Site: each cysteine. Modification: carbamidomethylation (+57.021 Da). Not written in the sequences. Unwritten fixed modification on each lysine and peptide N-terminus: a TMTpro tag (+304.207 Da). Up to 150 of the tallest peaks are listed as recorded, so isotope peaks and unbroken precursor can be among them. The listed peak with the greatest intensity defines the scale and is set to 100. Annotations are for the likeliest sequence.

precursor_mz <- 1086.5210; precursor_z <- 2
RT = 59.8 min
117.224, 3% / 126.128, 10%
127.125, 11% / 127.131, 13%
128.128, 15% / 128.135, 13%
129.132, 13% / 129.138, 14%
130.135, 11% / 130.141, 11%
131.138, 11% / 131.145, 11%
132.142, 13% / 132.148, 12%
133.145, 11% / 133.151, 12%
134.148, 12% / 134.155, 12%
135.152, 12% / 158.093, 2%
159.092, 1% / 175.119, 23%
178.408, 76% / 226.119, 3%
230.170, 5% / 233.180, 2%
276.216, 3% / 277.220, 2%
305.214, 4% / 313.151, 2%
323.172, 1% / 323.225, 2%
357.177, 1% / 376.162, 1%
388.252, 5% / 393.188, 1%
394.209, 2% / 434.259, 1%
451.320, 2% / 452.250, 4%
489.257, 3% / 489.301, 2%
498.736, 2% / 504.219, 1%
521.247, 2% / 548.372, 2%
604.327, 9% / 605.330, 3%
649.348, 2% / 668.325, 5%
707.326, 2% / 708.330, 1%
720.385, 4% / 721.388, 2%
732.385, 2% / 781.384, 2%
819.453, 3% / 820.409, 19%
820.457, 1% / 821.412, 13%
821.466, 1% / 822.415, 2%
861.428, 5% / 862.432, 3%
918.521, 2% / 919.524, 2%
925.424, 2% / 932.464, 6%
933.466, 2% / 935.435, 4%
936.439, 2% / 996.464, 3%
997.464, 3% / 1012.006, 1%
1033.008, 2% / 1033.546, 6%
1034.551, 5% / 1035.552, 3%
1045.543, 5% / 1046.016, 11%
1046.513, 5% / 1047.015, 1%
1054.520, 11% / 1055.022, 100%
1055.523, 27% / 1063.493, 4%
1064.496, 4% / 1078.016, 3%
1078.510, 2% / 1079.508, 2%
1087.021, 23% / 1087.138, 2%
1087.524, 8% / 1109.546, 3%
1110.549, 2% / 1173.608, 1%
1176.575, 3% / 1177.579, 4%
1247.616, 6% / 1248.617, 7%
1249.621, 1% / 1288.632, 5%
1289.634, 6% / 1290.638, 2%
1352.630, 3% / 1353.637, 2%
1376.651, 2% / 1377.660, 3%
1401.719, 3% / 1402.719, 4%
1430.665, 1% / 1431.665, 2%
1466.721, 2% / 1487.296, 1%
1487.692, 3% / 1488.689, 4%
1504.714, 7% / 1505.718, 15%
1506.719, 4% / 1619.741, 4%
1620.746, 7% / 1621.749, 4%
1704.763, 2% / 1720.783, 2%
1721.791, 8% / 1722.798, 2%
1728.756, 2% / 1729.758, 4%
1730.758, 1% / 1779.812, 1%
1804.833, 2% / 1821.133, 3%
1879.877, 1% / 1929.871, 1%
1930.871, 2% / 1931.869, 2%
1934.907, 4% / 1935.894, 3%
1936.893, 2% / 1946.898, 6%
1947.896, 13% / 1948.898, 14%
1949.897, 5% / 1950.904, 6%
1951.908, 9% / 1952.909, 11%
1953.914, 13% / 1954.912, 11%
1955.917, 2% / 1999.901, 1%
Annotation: 175.119: y1, 820.409: y5, 128.128: reporter, 129.138: reporter, 821.412: y5 isotope, 132.142: reporter, 127.131: reporter, 128.135: reporter, 129.132: reporter, 132.148: reporter, 135.152: reporter, 134.155: reporter, 133.151: reporter, 134.148: reporter, 131.138: reporter, 131.145: reporter, 1054.520: precursor-CH4SO^2+, 127.125: reporter, 130.141: reporter, 133.145: reporter, 130.135: reporter, 126.128: reporter, 604.327: b3-CH4SO, 1504.714: y11, 1248.617: y9 isotope, 1247.616: y9, 932.464: b6-CH4SO, 1289.634: b9-CH4SO isotope, 1288.632: b9-CH4SO, 861.428: b5-CH4SO, 1045.543: b7-CH4SO, 668.325: b3, 1063.493: y7, 1064.496: y7 isotope, 935.435: y6, 1488.689: y11-NH3 isotope, 452.250: b1, 1619.741: y12, 1402.719: b10-CH4SO isotope, 1177.579: y8 isotope, 305.214: cleaved tag, 996.464: b6, 1487.692: y11-NH3, 1352.630: b9, 1078.016: precursor-NH3^2+, 862.432: b5-CH4SO isotope, 1109.546: b7, 997.464: b6 isotope, 1401.719: b10-CH4SO, 1176.575: y8, 605.330: b3-CH4SO isotope, 933.466: b6-CH4SO isotope, 936.439: y6 isotope, 1353.637: b9 isotope, 925.424: b5, 707.326: y4, 1110.549: b7 isotope, 732.385: b4-CH4SO, 1720.783: y13, 521.247: y3, 822.415: y5 2nd isotope, 489.301: b2-CH4SO, 1078.510: precursor-NH3^2+ isotope, 1376.651: y10, 158.093: y1-NH3, 1290.638: b9-CH4SO 2nd isotope, 376.162: y2-NH3, 708.330: y4 isotope, 1173.608: b8-CH4SO, 504.219: y3-NH3, 393.188: y2, 357.177: int. IQD, 159.092: imm(W), 1249.621: y9 2nd isotope
Putative IDs:
1. M[+15.9949]TDQEAIQDLWQW[+31.9898]R: 0.90
Calculated mass: 2171.0278 Da
Precursor mass error: -0.2 ppm
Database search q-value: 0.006
Protein: Nucleophosmin (NPM1, P06748)
Protein positions: 278-291
Organism: Homo sapiens
Measured neutral mass: 2171.027 Da
Residues whose order the peaks leave open: none

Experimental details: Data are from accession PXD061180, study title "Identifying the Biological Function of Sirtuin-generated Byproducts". Biological source: Homo sapiens. The study asks whether O-acetyl-ADP-ribose, a byproduct of sirtuin deacetylation, and related metabolites bind proteins. HCT116 cell lysates were treated with water or each metabolite, heated over a temperature gradient, and the soluble proteome was quantified in one TMTpro multiplex using a proteome integral solubility (PISA) assay. The runs are basic reversed-phase fractions of that single multiplex. Experimental condition: strain: HCT116; material: cell lysate; extract: soluble fraction after 48-58 °C heat gradient; multiplexed treatments: water control, O-acetyl-ADP-ribose, ADP-ribose, nicotinamide, NAD, AMP (1 mM each). Digestion enzyme: trypsin. Which instrument and fragmentation? Orbitrap Fusion Lumos and HCD.